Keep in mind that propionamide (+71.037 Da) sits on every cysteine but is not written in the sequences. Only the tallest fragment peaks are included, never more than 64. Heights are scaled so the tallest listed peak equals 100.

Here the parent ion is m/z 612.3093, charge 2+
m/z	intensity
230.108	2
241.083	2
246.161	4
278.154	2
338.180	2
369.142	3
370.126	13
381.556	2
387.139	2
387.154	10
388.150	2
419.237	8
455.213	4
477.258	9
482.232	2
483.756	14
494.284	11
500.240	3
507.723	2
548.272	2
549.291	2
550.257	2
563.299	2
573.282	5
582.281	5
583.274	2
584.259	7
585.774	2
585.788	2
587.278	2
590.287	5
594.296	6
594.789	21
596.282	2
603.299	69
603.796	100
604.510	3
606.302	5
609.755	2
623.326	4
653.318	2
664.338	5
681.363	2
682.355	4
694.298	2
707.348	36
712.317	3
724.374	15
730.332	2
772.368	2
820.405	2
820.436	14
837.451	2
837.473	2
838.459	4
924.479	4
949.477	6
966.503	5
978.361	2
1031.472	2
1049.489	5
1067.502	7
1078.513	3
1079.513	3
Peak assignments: 494.284 -> y3, 623.326 -> y4, 724.374 -> y5, 837.451 -> y6, 419.237 -> y6²⁺, 966.503 -> y7, 483.756 -> y7²⁺, 548.272 -> y8²⁺, 387.154 -> b3, 500.240 -> b4, 730.332 -> b6, 1049.489 -> b8, 477.258 -> y3-NH3, 606.302 -> y4-NH3, 707.348 -> y5-NH3, 820.436 -> y6-NH3, 949.477 -> y7-NH3, 1078.513 -> y8-NH3, 241.083 -> b2-NH3, 369.142 -> b3-H2O, 370.126 -> b3-NH3, 482.232 -> b4-H2O, 583.274 -> b5-H2O, 584.259 -> b5-NH3, 712.317 -> b6-H2O, 1031.472 -> b8-H2O, 603.299 -> parent-H2O²⁺, 603.796 -> parent-NH3²⁺, 1079.513 -> y8-NH3 isotope
Leading candidate: QEEITEYRR 0.99
Elemental formula: C51H82N16O19
Monoisotopic mass: 1222.5942 Da
Intensity explained: 75%
Cleavages seen: 7 of 8
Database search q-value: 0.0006
From protein: Neurofilament heavy polypeptide (NEFH, P12036)
Species: Homo sapiens
Neutral mass: 1222.604 Da
Cleavage: one end was not made by the enzyme
Order not shown by the fragments: Y7-R8

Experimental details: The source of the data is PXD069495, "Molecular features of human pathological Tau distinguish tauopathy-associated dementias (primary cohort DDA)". Taxon: Homo sapiens. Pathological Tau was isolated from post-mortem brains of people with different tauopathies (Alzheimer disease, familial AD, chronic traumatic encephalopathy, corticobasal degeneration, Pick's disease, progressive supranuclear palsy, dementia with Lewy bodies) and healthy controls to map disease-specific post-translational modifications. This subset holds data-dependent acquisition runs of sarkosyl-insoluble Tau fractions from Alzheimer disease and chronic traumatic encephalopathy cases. The enzyme used for digestion was trypsin. Recorded on timsTOF Pro.